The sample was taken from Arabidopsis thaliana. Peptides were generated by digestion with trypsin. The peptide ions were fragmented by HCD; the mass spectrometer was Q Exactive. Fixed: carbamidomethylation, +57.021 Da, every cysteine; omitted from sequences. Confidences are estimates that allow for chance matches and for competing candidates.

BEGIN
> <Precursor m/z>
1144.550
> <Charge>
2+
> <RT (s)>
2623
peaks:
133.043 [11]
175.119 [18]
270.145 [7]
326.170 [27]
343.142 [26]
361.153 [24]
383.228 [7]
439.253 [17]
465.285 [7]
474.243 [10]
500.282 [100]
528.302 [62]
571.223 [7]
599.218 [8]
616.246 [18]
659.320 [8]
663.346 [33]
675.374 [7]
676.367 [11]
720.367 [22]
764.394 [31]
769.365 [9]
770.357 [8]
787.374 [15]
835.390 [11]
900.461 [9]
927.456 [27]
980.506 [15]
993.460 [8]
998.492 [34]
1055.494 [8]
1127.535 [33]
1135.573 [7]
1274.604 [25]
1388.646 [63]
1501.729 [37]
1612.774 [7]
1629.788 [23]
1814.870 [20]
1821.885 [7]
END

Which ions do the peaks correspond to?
{"175.119": "y1 +R", "500.282": "y4 +PVE", "663.346": "y5 +Y", "764.394": "y6 +T", "927.456": "y7 +Y", "998.492": "y8 +A", "1127.535": "y9 +E", "1274.604": "y10 +F", "1388.646": "y11 +N", "1501.729": "y12 +I", "1629.788": "y13 +Q", "1814.870": "y15 +GQ", "361.153": "b3 +LSC", "659.320": "b6 +LGQ", "787.374": "b7 +Q", "900.461": "b8 +I", "1612.774": "y13-NH3", "343.142": "b3-H2O", "769.365": "b7-H2O", "326.170": "int(PVE)", "133.043": "imm. C(cam)"}

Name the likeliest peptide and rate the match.
LSCLGQQINFEAYTYPVER, 99%

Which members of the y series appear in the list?
y1, y4, y5, y6, y7, y8, y9, y10, y11, y12, y13 and y15.

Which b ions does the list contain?
b3, b6, b7 and b8.